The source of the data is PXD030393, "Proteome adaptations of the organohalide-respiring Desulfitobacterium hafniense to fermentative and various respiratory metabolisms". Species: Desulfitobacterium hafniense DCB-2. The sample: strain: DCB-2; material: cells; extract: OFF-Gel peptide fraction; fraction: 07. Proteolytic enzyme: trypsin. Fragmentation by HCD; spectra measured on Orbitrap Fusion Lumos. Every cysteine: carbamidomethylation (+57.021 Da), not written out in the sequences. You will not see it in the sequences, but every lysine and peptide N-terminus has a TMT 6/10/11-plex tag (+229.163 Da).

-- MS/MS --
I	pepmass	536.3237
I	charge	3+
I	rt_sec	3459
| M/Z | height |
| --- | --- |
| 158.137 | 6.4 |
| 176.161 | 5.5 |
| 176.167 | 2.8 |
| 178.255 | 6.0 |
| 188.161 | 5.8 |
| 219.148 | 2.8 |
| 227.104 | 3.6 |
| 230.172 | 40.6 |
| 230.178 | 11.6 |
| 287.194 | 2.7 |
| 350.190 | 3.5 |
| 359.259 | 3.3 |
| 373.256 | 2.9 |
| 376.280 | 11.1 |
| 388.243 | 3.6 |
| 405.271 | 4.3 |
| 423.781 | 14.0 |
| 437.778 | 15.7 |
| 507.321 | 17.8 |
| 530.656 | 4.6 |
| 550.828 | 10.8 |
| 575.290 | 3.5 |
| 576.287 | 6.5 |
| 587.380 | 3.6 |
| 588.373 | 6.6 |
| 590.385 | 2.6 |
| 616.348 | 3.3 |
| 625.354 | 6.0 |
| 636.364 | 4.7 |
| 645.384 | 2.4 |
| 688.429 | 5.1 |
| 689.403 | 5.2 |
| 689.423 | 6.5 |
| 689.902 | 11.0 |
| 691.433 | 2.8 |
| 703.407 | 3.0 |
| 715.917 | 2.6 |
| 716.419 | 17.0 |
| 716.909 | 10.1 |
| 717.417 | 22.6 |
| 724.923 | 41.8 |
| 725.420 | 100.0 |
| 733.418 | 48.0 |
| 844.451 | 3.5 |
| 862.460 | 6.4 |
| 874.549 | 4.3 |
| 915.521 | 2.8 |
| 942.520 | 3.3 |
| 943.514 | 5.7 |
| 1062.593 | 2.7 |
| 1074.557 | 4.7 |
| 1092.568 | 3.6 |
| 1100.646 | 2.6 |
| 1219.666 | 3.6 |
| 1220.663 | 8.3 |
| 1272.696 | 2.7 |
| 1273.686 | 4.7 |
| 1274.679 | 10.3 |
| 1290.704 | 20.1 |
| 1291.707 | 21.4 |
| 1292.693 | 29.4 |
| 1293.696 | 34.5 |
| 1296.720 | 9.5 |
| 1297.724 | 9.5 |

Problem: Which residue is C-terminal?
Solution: K = lysine.

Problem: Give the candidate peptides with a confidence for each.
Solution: GTKEPEMK 99%

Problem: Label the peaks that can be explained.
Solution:
376.280,y1 +K
507.321,y2 +M
636.364,y3 +E
733.418,y4 +P
862.460,y5 +E
287.194,b1 +G
388.243,b2 +T
373.256,b3++ +K
874.549,b4 +E
437.778,b4++
1100.646,b6 +PE
550.828,b6++
616.348,b7++ +M
844.451,y5-H2O
230.172,tag ion

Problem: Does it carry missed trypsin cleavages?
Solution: 1, on the C-terminal side of K3.

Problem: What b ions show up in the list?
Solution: b1, b2, b3, b4, b6 and b7.

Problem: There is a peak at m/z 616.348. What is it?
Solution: The ion b7++ accounts for m/z 616.348: the first 7 residues (GTKEPEM), charge 2+.